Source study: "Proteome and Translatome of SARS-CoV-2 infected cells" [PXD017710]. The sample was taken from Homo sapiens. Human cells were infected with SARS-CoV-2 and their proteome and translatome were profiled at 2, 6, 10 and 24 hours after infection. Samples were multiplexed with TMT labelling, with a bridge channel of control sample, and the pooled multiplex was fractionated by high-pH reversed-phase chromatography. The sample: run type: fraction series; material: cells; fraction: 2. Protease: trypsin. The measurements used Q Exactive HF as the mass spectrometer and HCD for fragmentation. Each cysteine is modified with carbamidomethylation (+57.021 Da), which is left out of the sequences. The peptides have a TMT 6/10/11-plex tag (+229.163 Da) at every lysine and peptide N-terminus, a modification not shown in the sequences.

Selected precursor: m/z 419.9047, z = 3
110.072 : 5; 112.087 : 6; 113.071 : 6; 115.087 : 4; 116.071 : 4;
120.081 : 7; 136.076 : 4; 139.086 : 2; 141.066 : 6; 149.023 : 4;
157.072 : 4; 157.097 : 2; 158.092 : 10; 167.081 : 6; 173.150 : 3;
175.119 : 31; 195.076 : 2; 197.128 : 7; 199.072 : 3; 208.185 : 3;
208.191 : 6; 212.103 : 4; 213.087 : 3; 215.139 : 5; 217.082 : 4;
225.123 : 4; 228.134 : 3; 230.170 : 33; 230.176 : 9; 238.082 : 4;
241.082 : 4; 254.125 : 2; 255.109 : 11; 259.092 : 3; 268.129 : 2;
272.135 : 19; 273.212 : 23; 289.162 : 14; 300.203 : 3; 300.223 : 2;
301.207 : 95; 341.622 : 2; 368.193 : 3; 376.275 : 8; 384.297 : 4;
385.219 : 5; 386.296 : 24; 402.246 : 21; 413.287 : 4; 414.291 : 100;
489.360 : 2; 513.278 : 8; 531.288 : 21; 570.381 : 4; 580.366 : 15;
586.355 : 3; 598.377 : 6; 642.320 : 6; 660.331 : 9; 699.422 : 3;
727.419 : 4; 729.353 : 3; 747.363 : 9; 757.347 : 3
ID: ALPSEELNR (firm, 99%)
PTMs: only the fixed ones; Elemental formula: C51[13C]4H93N14[15N]O18; Calculated mass: 1256.6928 Da; Mass error: -0.4 ppm; Share of listed intensity explained: 76%; Taxon: Homo sapiens; Order not shown by the fragments: none
Annotated peaks: 112.09 = R-NH3 immonium, 158.09 = y1-NH3+, 175.12 = y1+, 199.07 = int(SE-H2O), 217.08 = int(SE), 228.13 = int(LN), 230.17 = intact tag, 241.08 = int(EE-H2O), 259.09 = int(EE), 272.14 = y2-NH3+, 273.21 = a1+, 289.16 = y2+, 301.21 = b1+, 385.22 = y3-NH3+, 386.30 = a2+, 402.25 = y3+, 414.29 = b2+, 513.28 = y4-H2O+, 531.29 = y4+, 570.38 = a4+, 580.37 = b4-H2O+, 598.38 = b4+, 642.32 = y5-H2O+, 660.33 = y5+, 699.42 = a5+, 727.42 = b5+, 729.35 = y6-H2O+, 747.36 = y6+